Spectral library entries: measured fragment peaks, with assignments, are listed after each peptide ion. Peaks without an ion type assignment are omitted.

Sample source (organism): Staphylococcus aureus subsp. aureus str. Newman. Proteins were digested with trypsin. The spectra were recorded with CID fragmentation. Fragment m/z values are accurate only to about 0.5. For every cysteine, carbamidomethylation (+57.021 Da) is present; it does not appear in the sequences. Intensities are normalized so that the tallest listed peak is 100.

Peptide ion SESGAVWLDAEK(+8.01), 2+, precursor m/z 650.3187
217.15 6 b2
284.28 3 y2
286.13 4 b3-H2O
304.18 5 b3
343.20 5 b4-H2O
404.25 4 a5
414.31 24 b5-H2O
432.27 10 b5
470.29 21 y4
513.26 22 b6-H2O
531.22 18 b6
533.37 13 y10-H2O^2+
542.26 19 y10^2+
583.42 31 y5
641.32 56 p-H2O^2+
699.36 10 b7-H2O
717.42 7 b7
769.53 100 y6
812.46 10 b8-H2O
830.52 12 b8
868.60 62 y7
927.60 4 b9-H2O
939.71 7 y8
945.52 5 b9
996.70 27 y9
1016.66 6 b10
1083.69 66 y10
1145.63 7 b11
ID confidence: 99%

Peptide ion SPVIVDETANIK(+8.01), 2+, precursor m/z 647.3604
284.11 19 b3
369.27 11 a4
397.22 19 b4
468.41 9 a5
496.30 21 b5
554.32 44 y5
611.57 9 b6
638.17 57 p-H2O^2+
683.49 10 y6
712.44 5 a7
798.52 47 y7
880.59 17 y8-NH3
897.55 100 y8
912.69 5 b9
993.62 6 y9-NH3
1009.66 9 b10-NH3
1010.66 43 y9
1026.69 6 b10
1109.78 10 y10
1139.73 9 b11
ID confidence: 99%

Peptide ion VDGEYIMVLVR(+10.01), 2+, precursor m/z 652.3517
284.25 13 y2
383.26 8 b4-H2O
397.33 41 y3
401.31 10 b4
496.40 33 y4
546.30 16 b5-H2O
564.38 22 b5
627.45 100 y5
643.51 15 p-H2O^2+
659.39 9 b6-H2O
677.26 24 b6
740.47 89 y6
790.41 8 b7-H2O
808.24 18 b7
903.58 91 y7
907.53 19 b8
1020.63 15 b9
1089.71 43 y9
1119.73 12 b10
ID confidence: 99%

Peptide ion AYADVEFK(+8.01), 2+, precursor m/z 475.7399
136.05 4 immonium Y
207.06 25 a2
235.07 21 b2
302.22 3 y2
306.13 4 b3
421.23 2 b4
431.30 5 y3
440.23 7 y7^2+
466.50 23 p-H2O^2+
530.40 5 y4
645.41 20 y5
649.40 3 b6
716.45 100 y6
796.48 2 b7
879.57 2 y7
ID confidence: 99%